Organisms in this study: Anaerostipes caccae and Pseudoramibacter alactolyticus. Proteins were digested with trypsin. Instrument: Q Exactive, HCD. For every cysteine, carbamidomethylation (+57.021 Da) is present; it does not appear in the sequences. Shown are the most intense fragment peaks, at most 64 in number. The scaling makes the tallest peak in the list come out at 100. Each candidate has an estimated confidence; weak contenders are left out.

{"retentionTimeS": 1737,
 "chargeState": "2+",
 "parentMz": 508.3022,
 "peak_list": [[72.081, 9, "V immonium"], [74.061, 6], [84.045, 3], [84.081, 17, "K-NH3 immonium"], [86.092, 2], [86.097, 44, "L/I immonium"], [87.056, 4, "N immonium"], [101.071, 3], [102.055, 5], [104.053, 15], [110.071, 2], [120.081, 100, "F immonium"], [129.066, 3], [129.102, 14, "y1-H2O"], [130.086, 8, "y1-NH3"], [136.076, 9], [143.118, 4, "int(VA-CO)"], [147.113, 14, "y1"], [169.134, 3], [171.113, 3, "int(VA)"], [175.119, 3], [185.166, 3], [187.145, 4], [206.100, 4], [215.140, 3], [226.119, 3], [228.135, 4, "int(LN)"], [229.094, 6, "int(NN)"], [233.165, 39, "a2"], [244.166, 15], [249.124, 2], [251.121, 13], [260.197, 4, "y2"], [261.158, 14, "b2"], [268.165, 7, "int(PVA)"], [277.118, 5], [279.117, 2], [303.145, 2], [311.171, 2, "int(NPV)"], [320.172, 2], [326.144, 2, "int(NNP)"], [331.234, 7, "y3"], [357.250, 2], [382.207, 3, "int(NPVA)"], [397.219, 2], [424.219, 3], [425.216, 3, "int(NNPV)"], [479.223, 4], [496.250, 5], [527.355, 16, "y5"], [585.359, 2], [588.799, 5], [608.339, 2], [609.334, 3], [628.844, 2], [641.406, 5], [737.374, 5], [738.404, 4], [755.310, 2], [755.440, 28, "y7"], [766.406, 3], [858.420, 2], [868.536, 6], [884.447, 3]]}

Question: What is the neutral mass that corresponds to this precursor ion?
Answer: 1014.590 Da = 2 × (m/z − 1.00728).

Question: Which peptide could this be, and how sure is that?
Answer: FLNNPVAIK [0.99]

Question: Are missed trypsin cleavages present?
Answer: None present.

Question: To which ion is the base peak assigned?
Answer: Peak m/z 120.081 -> F immonium: the immonium ion of phenylalanine.

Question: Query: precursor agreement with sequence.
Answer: Error +3.6 ppm vs. calculated m/z 508.3004.

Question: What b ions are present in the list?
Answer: b2.